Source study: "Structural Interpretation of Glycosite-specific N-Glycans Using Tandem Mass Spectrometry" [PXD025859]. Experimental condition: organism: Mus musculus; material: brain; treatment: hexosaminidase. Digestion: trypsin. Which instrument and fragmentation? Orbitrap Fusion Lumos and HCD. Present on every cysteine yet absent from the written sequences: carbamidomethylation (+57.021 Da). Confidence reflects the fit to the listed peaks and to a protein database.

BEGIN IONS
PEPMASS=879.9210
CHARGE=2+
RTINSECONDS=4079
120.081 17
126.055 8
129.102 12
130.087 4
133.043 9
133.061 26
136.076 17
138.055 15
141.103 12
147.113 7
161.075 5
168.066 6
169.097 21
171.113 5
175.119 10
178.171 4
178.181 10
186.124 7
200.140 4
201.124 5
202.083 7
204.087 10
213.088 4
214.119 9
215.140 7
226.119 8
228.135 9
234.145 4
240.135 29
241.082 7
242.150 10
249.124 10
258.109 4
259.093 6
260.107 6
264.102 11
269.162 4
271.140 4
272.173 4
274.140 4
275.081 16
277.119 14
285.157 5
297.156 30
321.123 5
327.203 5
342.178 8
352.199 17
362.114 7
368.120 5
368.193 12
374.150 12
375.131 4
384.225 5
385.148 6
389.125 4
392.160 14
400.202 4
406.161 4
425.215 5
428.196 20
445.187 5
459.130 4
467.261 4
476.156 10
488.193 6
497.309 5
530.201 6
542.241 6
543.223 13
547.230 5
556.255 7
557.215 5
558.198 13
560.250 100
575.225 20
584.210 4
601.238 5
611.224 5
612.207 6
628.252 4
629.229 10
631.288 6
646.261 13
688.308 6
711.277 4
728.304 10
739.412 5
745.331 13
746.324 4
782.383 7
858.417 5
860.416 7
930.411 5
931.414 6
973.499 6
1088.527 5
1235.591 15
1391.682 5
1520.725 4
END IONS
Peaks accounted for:
y1 +N	133.061
y2 +M	264.102
y3 +G	321.123
y4 +A	392.160
y6 +PA	560.250
y7 +A	631.288
y8 +G	688.308
b2 +SN	202.083
b3 +C	362.114
b4 +N	476.156
b5 +V	575.225
b6 +A	646.261
b7 +V	745.331
b8 +I	858.417
y4-H2O	374.150
y4-NH3	375.131
y6-NH3	543.223
b4-NH3	459.130
b5-H2O	557.215
b5-NH3	558.198
b6-H2O	628.252
b6-NH3	629.229
b7-NH3	728.304
a5	547.230
internal-GAP	226.119
internal-VGA	228.135
internal-APA	240.135
internal-AGM	260.107
internal-NVG	271.140
internal-NVA	285.157
internal-GAPA	297.156
internal-VIN	327.203
internal-NVGA	342.178
internal-NVAV	384.225
internal-NCN	389.125
internal-PAAGM	428.196
internal-CNVA	445.187
internal-NCNV	488.193
Imm-C(cam)	133.043
ID: SNCNVAVINVGAPAAGMN (confident)
Modifications: only the fixed ones
Calculated monoisotopic mass: 1757.8189 Da
Precursor error: +4.9 ppm
Intensity explained: 51%
Bond coverage: 14 of 17
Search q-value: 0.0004
Observed mass: 1757.827 Da
Specificity: one end was not made by the enzyme